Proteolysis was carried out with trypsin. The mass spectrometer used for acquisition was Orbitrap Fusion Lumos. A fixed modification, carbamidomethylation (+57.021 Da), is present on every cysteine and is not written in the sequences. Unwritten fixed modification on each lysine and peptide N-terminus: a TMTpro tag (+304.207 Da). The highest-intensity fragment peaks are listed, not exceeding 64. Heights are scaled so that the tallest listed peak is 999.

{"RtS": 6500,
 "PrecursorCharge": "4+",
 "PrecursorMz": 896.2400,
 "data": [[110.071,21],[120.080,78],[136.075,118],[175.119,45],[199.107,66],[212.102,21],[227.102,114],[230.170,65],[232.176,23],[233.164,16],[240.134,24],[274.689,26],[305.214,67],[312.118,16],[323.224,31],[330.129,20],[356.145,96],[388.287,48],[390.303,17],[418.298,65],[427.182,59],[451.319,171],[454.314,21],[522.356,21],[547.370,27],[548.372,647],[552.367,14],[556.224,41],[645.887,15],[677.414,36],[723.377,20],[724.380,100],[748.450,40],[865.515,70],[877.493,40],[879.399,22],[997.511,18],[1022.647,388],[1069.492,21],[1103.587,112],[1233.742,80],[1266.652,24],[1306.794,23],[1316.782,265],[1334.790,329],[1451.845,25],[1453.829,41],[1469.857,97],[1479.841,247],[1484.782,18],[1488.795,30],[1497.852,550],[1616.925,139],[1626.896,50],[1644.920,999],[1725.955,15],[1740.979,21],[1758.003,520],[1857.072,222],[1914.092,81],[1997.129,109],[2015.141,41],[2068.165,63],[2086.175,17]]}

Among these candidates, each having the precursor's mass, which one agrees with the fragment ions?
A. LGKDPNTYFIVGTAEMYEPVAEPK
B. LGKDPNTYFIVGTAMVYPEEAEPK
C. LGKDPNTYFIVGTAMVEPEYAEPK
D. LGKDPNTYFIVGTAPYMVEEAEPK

Select B (LGKDPNTYFIVGTAMVYPEEAEPK).

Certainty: very high
Peak assignments: 120.08 (F immonium), 136.08 (Y immonium), 199.11 (internal PE-CO), 212.10 (internal PN), 227.10 (internal PE), 274.69 (y2++), 305.21 (intact tag), 312.12 (internal EEA-H2O), 330.13 (internal EEA), 356.15 (internal PEE), 390.30 (a1), 418.30 (b1), 427.18 (internal PEEA), 451.32 (y1), 454.31 (b3++), 548.37 (y2), 556.22 (internal PEEAE), 677.41 (y3), 748.45 (y4), 877.49 (y5), 1022.65 (b4), 1103.59 (y7), 1233.74 (b6), 1266.65 (y8), 1306.79 (a7), 1316.78 (b7-H2O), 1334.79 (b7), 1469.86 (a8), 1479.84 (b8-H2O), 1497.85 (b8), 1616.93 (a9), 1626.90 (b9-H2O), 1644.92 (b9), 1740.98 (b10-NH3), 1758.00 (b10), 1857.07 (b11), 1914.09 (b12), 1997.13 (b13-H2O), 2015.14 (b13), 2068.17 (b14-H2O), 2086.18 (b14)